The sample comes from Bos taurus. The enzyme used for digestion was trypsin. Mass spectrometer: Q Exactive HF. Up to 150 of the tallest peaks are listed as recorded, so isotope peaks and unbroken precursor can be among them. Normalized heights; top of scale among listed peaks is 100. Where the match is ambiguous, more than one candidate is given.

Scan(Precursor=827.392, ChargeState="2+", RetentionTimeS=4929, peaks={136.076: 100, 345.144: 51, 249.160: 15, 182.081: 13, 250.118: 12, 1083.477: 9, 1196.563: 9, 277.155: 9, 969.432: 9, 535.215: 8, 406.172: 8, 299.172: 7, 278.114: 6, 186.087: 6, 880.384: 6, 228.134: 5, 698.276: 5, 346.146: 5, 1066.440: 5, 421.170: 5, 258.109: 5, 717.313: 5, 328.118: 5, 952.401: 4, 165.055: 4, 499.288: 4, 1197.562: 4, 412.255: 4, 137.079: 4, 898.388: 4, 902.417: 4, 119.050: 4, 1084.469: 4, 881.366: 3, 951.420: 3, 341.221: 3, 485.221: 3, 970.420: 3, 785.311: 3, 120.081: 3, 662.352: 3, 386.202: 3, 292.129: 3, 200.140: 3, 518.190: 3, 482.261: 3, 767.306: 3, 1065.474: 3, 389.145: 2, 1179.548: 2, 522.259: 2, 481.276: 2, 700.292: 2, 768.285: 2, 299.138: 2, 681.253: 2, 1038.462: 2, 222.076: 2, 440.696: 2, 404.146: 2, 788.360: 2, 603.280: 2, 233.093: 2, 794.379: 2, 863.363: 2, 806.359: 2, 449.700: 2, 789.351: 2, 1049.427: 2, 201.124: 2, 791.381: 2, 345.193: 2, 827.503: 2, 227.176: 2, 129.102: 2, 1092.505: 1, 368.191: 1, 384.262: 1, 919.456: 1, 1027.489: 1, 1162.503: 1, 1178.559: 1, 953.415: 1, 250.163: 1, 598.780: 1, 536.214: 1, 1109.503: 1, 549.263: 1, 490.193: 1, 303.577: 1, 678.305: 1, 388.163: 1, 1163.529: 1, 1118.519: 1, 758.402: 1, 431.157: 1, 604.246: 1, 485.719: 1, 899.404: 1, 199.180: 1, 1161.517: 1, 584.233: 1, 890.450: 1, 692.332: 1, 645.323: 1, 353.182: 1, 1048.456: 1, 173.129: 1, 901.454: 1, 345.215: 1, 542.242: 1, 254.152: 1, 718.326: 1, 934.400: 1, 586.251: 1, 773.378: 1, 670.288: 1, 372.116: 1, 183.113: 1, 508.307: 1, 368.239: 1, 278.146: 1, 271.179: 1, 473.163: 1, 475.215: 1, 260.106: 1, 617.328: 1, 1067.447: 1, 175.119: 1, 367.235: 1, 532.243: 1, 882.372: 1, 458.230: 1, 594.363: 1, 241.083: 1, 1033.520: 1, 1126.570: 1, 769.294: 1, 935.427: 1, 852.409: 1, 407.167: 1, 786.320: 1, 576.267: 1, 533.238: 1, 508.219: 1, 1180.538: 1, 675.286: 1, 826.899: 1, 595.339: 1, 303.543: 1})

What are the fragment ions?
136.076 Y immonium | 137.079 Y immonium iso1 | 173.129 int SL-CO | 182.081 y1 | 183.113 int SL-H2O | 186.087 int AN | 199.180 int II-CO | 200.140 int NI-CO | 201.124 int SL | 227.176 int II | 228.134 int NI | 249.160 int IY-CO | 250.118 a2 | 250.163 int IY-CO iso1 | 258.109 int QE | 260.106 b2-H2O | 277.155 int IY | 278.114 b2 | 292.129 int YQ | 299.172 int LAN | 341.221 int NII | 345.144 y2 | 346.146 y2 iso1 | 386.202 int SLAN | 388.163 b3-H2O | 389.145 b3-NH3 | 406.172 b3 | 412.255 int LANI | 421.170 int YQE | 458.230 y3 | 518.190 b4-NH3 | 535.215 b4 | 536.214 b4 iso1 | 584.233 int YQEY | 681.253 b5-NH3 | 698.276 b5 | 767.306 b6-H2O | 768.285 b6-NH3 | 769.294 b6-NH3 iso1 | 785.311 b6 | 786.320 b6 iso1 | 880.384 b7-H2O | 881.366 b7-NH3 | 882.372 b7-NH3 iso1 | 898.388 b7 | 951.420 b8-H2O | 952.401 b8-NH3 | 969.432 b8 | 1066.440 b9-NH3 | 1067.447 b9-NH3 iso1 | 1083.477 b9 | 1178.559 b10-H2O | 1196.563 b10 | 1197.562 b10 iso1

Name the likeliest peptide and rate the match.
NYQEYSLANIIYY
Assignment confidence: high, 99%

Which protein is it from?
ATP synthase F(1) complex subunit gamma, mitochondrial (ATP5F1C, P05631), residues 228 to 240.

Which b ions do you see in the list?
b2, b3, b4, b5, b6, b7, b8, b9 and b10.